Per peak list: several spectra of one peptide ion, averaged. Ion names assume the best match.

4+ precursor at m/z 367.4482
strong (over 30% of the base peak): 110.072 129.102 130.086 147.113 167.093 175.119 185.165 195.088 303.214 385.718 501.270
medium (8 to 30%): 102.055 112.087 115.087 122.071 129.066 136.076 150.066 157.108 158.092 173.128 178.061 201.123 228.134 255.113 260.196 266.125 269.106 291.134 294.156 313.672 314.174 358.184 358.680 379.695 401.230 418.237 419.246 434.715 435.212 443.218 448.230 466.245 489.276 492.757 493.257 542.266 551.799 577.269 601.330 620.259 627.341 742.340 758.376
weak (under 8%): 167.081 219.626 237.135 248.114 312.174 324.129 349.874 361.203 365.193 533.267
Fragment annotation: 147.113 y1 +K; 260.196 y2 +I; 401.230 y6²⁺; 501.270 y8²⁺ +AE; 551.799 y9²⁺ +T; 601.330 y10²⁺ +V; 129.066 b2 +AG; 266.125 b3 +H; 365.193 b4 +V; 466.245 b5 +T; 129.102 y1-H2O; 130.086 y1-NH3; 492.757 y8-NH3²⁺; 248.114 b3-H2O; 448.230 b5-H2O; 294.156 internal GHV; 542.266 internal QREQ; 102.055 immonium E; 110.072 immonium H; 112.087 immonium R-NH3
Possible sequences:
1. AGHVTAEQREQIK, confident
Modified residues: none; Chemical formula: C61H103N21O21; Intensity explained: 40%; Bonds covered: 7 of 12; Source protein: Uncharacterized protein YbiU (ybiU, P75791); Protein's organism: Escherichia coli; Order not fixed by the main ion series: A1-G2, A6-E7, Q8-Q11

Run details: organism=Escherichia coli. Fragmented by HCD.